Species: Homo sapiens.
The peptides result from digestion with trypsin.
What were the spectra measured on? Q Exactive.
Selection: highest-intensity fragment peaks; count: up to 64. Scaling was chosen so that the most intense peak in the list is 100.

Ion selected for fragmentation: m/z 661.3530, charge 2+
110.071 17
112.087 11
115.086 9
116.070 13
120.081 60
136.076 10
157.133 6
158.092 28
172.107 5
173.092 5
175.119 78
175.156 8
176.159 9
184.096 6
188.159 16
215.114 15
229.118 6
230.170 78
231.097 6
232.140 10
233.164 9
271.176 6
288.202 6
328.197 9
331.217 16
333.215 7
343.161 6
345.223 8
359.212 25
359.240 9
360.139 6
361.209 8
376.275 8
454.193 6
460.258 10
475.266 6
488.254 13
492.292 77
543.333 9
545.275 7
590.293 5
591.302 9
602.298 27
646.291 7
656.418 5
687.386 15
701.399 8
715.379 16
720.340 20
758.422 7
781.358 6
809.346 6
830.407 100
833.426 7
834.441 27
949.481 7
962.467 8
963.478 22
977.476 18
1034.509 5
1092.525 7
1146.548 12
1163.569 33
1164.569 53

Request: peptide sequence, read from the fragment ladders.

The precursor appears at m/z 661.3530 with charge 2+; its neutral mass is 1320.691 Da.

For the y series, read from the C-terminus and start from water plus a proton (19.018):
y1 175.119: +156.101 = R
y2 232.140: +57.021 = G
y3 345.223: +113.083 = L/I
y4 492.292: +147.069 = F
y? 834.441: +342.149 = an unread stretch
y? 963.478: +129.037 = E
Gap from the last y ion to MH+: 358.22 = E with the terminal +229.16

b ions: N-terminus first, starting mass one proton (1.007):
b1 359.212: +358.205 = E with the terminal +229.16
b2 488.254: +129.042 = E
b3 545.275: +57.021 = G
b4 602.298: +57.023 = G
b5 715.379: +113.081 = L/I
b6 830.407: +115.028 = D
b7 977.476: +147.069 = F
Mass difference, last b ion to MH+ minus H2O: 326.21 = an unread stretch

Sequence matched: (+229.16)-EEGGLDFLGR (theoretical mass 1320.688 Da). The masses do not tell L from I, so that choice is not read from the ladders.

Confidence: 0.99
Fragment annotation: 112.087 -> Imm-R-NH3; 120.081 -> Imm-F; 158.092 -> y1-NH3; 175.119 -> y1; 215.114 -> y2-NH3; 229.118 -> int LD; 230.170 -> cleaved tag; 232.140 -> y2; 328.197 -> y3-NH3; 331.217 -> a1; 343.161 -> int GGLD; 345.223 -> y3; 359.212 -> b1; 460.258 -> a2; 475.266 -> y4-NH3; 488.254 -> b2; 492.292 -> y4; 545.275 -> b3; 590.293 -> y5-NH3; 602.298 -> b4; 687.386 -> a5; 715.379 -> b5; 830.407 -> b6; 834.441 -> y8; 949.481 -> a7; 963.478 -> y9; 977.476 -> b7